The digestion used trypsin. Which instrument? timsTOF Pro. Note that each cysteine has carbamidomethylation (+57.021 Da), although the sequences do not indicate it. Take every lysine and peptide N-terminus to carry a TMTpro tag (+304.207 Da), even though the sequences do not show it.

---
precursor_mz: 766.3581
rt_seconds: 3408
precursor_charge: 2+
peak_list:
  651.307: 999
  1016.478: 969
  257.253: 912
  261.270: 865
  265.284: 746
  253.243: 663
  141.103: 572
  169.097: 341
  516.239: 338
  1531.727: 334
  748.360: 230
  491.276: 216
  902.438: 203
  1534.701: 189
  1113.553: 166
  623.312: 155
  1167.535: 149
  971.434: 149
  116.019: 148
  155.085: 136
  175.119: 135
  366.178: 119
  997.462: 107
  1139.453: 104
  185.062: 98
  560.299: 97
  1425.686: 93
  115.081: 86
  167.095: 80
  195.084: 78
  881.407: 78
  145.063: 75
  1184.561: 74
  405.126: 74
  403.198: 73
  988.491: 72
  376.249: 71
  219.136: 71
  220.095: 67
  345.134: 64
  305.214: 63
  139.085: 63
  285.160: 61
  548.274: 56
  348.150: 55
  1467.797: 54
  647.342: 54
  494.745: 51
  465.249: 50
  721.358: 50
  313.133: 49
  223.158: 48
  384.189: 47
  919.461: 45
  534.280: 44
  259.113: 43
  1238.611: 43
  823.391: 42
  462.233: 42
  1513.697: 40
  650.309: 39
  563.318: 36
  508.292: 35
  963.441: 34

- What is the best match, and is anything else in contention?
  - ADCPPGNPAAGSN (0.99)

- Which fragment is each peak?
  [(651.31, "b3"), (1016.48, "b7"), (516.24, "y6"), (748.36, "b4"), (491.28, "b2"), (902.44, "b6"), (623.31, "a3"), (1167.54, "b9-NH3"), (366.18, "PPGN internal"), (1139.45, "y12-NH3"), (881.41, "y10"), (1184.56, "b9"), (376.25, "b1"), (220.10, "y2"), (305.21, "intact tag"), (348.15, "y4"), (384.19, "PAAGS internal")]

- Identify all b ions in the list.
  b1, b2, b3, b4, b6, b7 and b9.

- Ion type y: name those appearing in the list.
  y2, y4, y6 and y10.

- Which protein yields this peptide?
  Tryptophan--tRNA ligase, cytoplasmic (Wars1, A0A8C2MNR7), residues 64 to 76.